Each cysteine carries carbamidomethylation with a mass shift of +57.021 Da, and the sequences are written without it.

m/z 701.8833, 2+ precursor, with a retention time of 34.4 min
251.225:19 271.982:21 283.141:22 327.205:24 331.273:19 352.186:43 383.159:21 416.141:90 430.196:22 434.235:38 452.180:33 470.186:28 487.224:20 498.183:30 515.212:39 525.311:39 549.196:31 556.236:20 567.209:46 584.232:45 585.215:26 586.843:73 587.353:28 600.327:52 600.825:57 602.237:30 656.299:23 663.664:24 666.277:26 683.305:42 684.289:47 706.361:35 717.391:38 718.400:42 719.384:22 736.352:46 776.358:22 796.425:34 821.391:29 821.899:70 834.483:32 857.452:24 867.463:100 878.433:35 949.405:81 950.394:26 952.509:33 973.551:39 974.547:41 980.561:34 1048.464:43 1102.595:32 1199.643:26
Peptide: IVNEPTAAALAYGL, more likely than not, 75%; or LVNEPTAAALAYGL, less likely, 10%
Leucine and isoleucine cannot be told apart here.
Precursor neutral mass: 1401.752 Da
Assigned peaks for the first candidate:
- b3, 327.205
- y3, 352.186
- b8, 796.425
- b9, 867.463

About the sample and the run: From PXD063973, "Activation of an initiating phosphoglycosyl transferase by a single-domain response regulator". Organism of origin: Myxococcus xanthus DK 1622. The sample: strain: DK1622 background; material: cells. Digested with trypsin. The instrument in this experiment was Orbitrap Exploris 480; ions were fragmented by HCD.